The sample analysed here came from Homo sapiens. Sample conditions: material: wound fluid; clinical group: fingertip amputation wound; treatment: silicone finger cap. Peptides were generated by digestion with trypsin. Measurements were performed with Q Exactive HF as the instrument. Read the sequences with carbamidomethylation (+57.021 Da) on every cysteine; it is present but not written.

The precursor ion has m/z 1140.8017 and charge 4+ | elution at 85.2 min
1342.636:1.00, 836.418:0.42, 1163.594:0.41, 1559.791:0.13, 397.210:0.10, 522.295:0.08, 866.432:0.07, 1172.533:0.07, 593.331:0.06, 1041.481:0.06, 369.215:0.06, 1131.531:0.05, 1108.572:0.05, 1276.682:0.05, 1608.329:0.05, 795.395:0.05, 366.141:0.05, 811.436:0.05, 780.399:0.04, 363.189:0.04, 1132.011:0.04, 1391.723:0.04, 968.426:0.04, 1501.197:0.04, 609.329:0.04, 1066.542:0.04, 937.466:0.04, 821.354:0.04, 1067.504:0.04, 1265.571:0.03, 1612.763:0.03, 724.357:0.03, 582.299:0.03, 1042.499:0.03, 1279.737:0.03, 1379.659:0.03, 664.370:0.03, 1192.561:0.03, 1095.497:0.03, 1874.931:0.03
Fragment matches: 363.19 is y3; 369.22 is int(PSLA); 397.21 is int(PADL); 582.30 is y11++; 609.33 is y5; 724.36 is y6; 780.40 is y15++; 795.40 is y7; 866.43 is y8; 968.43 is y26+++; 1066.54 is y10; 1095.50 is b27+++; 1163.59 is y11; 1276.68 is y12; 1391.72 is y13; 1501.20 is b24++; 1559.79 is y15
Best candidate: LKECCEKPLLEK(me3)SHCIAEVENDEM(ox)PADLPSLAADFVESK - 10%; or LK(me3)ECCEKPLLEKSHCIAEVENDEM(ox)PADLPSLAADFVESK - 10%; or LKECCEK(me3)PLLEKSHCIAEVENDEM(ox)PADLPSLAADFVESK - 10%
Measured neutral mass: 4559.178 Da